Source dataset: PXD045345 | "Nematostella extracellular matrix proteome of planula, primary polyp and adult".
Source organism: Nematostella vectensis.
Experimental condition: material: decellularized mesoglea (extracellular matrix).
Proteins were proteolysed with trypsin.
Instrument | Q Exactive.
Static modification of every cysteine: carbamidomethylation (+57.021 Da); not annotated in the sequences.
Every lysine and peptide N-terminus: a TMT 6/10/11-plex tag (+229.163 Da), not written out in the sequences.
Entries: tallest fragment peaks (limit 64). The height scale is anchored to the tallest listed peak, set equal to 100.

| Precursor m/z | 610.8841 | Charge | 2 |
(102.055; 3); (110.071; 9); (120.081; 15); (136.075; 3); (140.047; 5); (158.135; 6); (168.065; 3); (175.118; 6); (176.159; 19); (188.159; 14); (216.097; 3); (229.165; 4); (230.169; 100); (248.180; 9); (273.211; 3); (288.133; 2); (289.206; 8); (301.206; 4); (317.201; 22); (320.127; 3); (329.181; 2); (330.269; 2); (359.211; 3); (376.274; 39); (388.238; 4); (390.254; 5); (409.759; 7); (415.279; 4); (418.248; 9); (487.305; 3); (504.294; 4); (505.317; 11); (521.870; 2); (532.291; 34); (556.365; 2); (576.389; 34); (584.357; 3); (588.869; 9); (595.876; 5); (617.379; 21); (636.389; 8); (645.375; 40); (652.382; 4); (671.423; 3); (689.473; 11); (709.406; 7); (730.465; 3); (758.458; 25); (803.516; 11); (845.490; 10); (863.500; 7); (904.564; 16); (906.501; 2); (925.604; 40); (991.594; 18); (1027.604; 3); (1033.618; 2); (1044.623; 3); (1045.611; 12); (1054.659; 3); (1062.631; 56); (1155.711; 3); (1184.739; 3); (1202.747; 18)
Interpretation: STNIISK 0.99
Mods: only the fixed ones
Calculated monoisotopic mass: 1219.7542 Da
Cleavages seen: 6 of 6
Protein's organism: Nematostella vectensis
Observed mass: 1219.754 Da
Order not shown by the fragments: none
Annotated peaks:
y(1) 376.274
y(3) 576.389
y(4) 689.473
y(5) 803.516
y(6) 904.564
b(1) 317.201
b(2) 418.248
b(3) 532.291
b(4) 645.375
b(5) 758.458
b(6) 845.490
a(1) 289.206
a(2) 390.254
a(3) 504.294
a(4) 617.379
a(5) 730.465
internal-TNI 329.181
cleaved tag 230.169